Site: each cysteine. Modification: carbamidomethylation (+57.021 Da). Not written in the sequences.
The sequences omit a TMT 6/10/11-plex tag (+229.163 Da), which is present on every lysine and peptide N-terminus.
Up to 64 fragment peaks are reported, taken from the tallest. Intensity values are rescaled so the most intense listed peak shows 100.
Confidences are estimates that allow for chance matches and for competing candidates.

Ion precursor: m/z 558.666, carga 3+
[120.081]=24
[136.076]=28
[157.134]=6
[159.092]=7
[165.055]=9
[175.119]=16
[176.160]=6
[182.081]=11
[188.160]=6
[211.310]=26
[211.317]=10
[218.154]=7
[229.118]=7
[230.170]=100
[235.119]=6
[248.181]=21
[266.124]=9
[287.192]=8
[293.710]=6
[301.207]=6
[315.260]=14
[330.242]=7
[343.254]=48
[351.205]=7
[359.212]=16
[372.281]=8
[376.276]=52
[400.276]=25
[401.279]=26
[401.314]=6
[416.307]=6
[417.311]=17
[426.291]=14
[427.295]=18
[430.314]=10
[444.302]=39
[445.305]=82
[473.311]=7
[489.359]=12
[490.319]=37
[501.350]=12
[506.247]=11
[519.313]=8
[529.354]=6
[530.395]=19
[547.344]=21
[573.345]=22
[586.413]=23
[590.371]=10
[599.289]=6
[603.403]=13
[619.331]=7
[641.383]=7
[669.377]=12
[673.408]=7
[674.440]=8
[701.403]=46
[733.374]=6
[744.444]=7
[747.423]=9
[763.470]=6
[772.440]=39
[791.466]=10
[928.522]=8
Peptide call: LTEQAVEAINK
P(correct): 0.99
Molecular formula: C68[13C]8H130N16[15N]2O23 | Theoretical neutral mass: 1672.9765 Da | Matched intensity: 41% | Backbone bonds with an ion: 9 of 10 | Organism: Mus musculus | Observed mass: 1672.976 Da | Order taken from the database: V6-E7
Identified fragments: 230.170 [intact tag], 315.260 [a1], 343.254 [b1], 376.276 [y1], 416.307 [a2], 426.291 [b2-H2O], 444.302 [b2], 490.319 [y2], 573.345 [b3], 603.403 [y3], 673.408 [a4], 674.440 [y4], 701.403 [b4], 744.444 [a5], 772.440 [b5]

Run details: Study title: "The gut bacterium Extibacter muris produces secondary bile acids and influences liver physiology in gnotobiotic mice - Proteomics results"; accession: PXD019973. The sample is from Mus musculus. Conditions of this sample: material: liver. The proteins underwent trypsin digestion. Measurements were performed with Q Exactive HF as the instrument.